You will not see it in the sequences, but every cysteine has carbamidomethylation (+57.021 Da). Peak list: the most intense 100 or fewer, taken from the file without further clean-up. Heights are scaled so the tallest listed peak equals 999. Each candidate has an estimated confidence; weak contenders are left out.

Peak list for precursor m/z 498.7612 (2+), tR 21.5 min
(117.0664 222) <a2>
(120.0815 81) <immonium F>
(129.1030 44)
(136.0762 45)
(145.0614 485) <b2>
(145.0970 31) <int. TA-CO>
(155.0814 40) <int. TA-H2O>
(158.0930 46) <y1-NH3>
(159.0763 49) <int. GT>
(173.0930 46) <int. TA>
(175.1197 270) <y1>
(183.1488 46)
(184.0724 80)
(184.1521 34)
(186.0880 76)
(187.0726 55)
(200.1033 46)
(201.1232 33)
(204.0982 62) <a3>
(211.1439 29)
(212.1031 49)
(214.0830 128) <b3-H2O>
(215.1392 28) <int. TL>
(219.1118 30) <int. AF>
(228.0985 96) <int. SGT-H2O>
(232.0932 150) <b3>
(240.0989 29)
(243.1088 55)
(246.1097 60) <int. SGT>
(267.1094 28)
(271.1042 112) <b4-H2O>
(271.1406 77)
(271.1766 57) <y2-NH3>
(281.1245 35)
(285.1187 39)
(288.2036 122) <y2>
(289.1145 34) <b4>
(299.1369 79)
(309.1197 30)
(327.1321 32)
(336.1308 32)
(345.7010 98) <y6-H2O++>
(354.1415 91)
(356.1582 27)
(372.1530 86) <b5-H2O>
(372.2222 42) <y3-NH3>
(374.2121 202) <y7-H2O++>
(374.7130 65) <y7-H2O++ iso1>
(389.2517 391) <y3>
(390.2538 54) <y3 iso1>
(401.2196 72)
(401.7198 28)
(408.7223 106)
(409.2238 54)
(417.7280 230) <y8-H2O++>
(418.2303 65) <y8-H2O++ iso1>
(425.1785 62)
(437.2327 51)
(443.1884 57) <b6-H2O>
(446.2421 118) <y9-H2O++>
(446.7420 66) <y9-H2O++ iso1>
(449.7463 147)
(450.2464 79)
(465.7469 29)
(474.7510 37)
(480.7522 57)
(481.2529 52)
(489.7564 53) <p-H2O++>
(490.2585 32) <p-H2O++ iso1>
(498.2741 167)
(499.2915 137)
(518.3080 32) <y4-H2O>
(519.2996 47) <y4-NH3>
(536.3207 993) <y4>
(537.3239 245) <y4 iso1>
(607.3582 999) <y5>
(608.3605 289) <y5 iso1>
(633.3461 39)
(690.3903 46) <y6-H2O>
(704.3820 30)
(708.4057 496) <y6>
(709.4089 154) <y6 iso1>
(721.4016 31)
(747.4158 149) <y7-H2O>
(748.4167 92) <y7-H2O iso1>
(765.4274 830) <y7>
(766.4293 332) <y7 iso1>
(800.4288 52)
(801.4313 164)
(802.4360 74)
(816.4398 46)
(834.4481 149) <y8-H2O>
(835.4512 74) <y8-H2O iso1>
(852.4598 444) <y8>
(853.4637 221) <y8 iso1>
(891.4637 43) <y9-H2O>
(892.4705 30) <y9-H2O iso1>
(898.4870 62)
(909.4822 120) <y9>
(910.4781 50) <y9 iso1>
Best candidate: SGSGTAFTLR - confident
PTMs: none
Matched intensity: 78%
Residues the ladder does not order: none

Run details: Digestion enzyme: trypsin. Instrument used: Orbitrap Fusion Lumos. Fragmentation used: HCD.